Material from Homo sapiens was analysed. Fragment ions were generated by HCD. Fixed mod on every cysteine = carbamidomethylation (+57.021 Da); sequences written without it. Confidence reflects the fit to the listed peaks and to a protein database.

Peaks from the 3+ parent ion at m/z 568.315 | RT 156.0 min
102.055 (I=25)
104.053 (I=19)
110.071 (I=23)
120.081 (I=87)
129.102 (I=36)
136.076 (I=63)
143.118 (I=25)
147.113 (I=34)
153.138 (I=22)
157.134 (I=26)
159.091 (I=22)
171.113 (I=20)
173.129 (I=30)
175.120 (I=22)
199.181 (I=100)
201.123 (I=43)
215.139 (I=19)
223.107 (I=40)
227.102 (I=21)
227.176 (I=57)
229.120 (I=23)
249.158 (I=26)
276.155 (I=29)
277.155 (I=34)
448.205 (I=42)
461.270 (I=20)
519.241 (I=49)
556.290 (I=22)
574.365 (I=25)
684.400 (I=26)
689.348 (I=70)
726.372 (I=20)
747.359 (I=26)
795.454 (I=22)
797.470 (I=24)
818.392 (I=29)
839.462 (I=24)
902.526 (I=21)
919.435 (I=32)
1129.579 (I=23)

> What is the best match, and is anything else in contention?
LILYAPLTEGLAGDEK (0.99)

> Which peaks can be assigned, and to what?
147.113 is y1; 276.155 is y2; 448.205 is y4; 519.241 is y5; 689.348 is y7; 818.392 is y8; 919.435 is y9; 1129.579 is y11; 227.176 is b2; 574.365 is b5; 129.102 is y1-H2O; 556.290 is y11-H2O^2+; 199.181 is a2; 143.118 is internal-GL-CO; 171.113 is internal-GL; 215.139 is internal-LT; 249.158 is internal-LY-CO; 277.155 is internal-LY; 102.055 is imm E; 136.076 is imm Y

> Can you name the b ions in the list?
b2 and b5.